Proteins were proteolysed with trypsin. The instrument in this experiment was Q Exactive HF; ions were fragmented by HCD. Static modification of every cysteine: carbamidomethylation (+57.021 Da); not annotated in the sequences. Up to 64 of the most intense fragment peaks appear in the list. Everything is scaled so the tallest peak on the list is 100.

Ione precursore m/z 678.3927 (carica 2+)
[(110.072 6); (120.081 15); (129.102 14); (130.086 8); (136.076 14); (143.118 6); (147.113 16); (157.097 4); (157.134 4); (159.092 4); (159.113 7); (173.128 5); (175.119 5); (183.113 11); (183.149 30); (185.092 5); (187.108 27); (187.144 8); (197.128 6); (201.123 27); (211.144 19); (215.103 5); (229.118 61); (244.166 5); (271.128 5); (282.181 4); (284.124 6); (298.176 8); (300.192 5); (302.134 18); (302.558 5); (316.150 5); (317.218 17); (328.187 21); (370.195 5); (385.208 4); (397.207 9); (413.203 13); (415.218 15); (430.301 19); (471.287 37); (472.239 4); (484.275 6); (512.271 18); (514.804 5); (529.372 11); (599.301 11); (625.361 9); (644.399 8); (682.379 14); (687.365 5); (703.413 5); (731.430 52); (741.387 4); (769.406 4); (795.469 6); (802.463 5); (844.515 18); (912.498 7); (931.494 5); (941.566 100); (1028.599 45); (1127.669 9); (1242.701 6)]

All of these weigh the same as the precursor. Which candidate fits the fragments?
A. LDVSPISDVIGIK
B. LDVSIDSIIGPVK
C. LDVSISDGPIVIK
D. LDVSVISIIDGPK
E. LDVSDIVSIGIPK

A fits best. Compare the matched b and y ions: 18 for A, 10 for B, 10 for C, 11 for D and 11 for E.

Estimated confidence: 99%
Fragment ions: 129.10 is y1-H2O+, 130.09 is y1-NH3+, 147.11 is y1+, 157.10 is SP-CO internal, 159.11 is VS-CO internal, 183.15 is PI-CO internal, 185.09 is SP internal, 187.11 is VS internal, 201.12 is a2+, 211.14 is PI internal, 215.10 is DV internal, 229.12 is b2+, 284.12 is DVS-H2O internal, 298.18 is SPI internal, 300.19 is a3+, 302.13 is DVS internal, 316.15 is ISD internal, 317.22 is y3+, 328.19 is b3+, 385.21 is SPIS internal, 397.21 is b4-H2O+, 413.20 is PISD internal, 415.22 is b4+, 430.30 is y4+, 471.29 is y9++, 484.28 is a5+, 512.27 is b5+, 514.80 is y10++, 529.37 is y5+, 625.36 is b6+, 644.40 is y6+, 731.43 is y7+, 844.52 is y8+, 941.57 is y9+, 1028.60 is y10+, 1127.67 is y11+, 1242.70 is y12+